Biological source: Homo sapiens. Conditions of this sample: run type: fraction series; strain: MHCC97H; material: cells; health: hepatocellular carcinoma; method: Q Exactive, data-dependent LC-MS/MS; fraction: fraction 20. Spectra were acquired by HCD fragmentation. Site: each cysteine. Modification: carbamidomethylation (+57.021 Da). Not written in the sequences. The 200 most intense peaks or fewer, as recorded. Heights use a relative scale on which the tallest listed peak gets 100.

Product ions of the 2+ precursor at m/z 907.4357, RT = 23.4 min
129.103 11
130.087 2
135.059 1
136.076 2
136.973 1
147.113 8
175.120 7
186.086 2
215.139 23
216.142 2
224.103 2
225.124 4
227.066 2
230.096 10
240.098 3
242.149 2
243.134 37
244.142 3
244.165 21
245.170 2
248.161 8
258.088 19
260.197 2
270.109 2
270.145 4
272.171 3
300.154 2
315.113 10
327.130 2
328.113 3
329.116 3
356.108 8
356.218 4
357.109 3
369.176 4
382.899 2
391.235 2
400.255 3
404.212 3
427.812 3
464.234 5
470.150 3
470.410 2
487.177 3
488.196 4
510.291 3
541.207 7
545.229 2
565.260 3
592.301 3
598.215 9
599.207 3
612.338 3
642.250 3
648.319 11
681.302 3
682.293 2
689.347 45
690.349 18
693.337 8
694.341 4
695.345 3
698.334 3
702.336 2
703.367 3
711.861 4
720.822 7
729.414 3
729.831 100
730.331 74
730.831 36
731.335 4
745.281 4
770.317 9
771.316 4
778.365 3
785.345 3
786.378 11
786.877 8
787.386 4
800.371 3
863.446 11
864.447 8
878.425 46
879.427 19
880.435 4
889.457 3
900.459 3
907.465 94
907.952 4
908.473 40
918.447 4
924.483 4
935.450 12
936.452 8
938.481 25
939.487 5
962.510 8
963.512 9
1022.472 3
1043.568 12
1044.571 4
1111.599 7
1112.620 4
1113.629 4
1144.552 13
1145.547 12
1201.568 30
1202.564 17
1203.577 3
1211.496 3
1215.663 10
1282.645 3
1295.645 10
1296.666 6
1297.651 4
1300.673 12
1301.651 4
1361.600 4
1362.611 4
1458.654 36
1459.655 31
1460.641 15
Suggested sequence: ELLPCGPETQPQSETK (confidence 99%)
Modifications: only the fixed ones
Precursor mass error: +0.3 ppm
Share of listed intensity explained: 48%
Bonds covered: 11 of 15
Source protein: Putative Polycomb group protein ASXL2 (ASXL2, Q76L83)
Species: Homo sapiens
Observed mass: 1812.857 Da
Assignments:
729.831: y(13)++
730.331: y(13)++ M+1
689.347: y(6)
243.134: b(2)
730.831: y(13)++ M+2
1458.654: y(13)
1459.655: y(13) M+1
1201.568: y(11)
215.139: a(2)
690.349: y(6) M+1
1202.564: y(11) M+1
1144.552: y(10)
1145.547: y(10) M+1
786.378: y(14)++
129.103: y(1)-H2O
315.113: internal PCG
147.113: y(1)
248.161: y(2)
786.877: y(14)++ M+1
541.207: internal PCGPE
720.822: y(13)-H2O++
464.234: y(4)
1361.600: y(12)
225.124: b(2)-H2O
356.218: b(3)
787.386: y(14)++ M+2
918.447: y(8)
1362.611: y(12) M+1
731.335: y(13)++ M+3
681.302: y(12)++
592.301: y(5)
1203.577: y(11) M+2
800.371: y(7)-NH3
216.142: a(2) M+1
130.087: y(1)-NH3